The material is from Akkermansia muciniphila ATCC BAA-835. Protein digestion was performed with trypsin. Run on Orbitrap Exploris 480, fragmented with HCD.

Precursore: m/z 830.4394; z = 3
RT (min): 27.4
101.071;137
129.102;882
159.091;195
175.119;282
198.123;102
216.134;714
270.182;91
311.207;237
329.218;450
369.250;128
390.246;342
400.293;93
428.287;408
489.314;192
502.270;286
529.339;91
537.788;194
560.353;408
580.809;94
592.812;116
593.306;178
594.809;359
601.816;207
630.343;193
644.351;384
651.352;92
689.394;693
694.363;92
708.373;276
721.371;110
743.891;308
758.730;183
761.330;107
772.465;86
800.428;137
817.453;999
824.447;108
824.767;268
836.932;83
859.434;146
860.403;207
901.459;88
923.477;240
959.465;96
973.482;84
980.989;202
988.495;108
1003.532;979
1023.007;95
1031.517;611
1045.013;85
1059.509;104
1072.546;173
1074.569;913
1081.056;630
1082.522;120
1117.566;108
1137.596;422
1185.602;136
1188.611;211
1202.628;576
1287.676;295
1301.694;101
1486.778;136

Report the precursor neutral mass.
The expression (m/z − 1.00728) × 3 evaluates to 2488.296 Da.

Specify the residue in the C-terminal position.
Arginine, symbol R.

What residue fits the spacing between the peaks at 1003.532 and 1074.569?
With a residue mass of 71.037, alanine (A) matches the gap of 71.037.

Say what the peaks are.
101.071 = imm. Q, 159.091 = imm. W, 175.119 = y1, 198.123 = b2-H2O, 216.134 = b2, 311.207 = b3-H2O, 329.218 = b3, 390.246 = y3, 400.293 = a4, 428.287 = b4, 489.314 = y4, 502.270 = y8++, 529.339 = b5, 537.788 = y9++, 560.353 = y5, 592.812 = y10-H2O++, 593.306 = y10-NH3++, 594.809 = b11++, 601.816 = y10++, 651.352 = y11++, 689.394 = y6, 708.373 = b13++, 743.891 = b14++, 758.730 = y20+++, 800.428 = y7-NH3, 817.453 = y7, 824.767 = p-NH3+++, 836.932 = b15++, 859.434 = y15++, 923.477 = y16++, 980.989 = y17++, 1003.532 = y8, 1023.007 = y18-NH3++, 1031.517 = y18++, 1074.569 = y9, 1081.056 = y19++, 1117.566 = b10, 1137.596 = y20++, 1185.602 = y10-NH3, 1188.611 = b11, 1202.628 = y10, 1287.676 = b12, 1301.694 = y11, 1486.778 = b14

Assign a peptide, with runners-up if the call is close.
- SKIVTDKSEEAVQAWQEAVSKR 0.99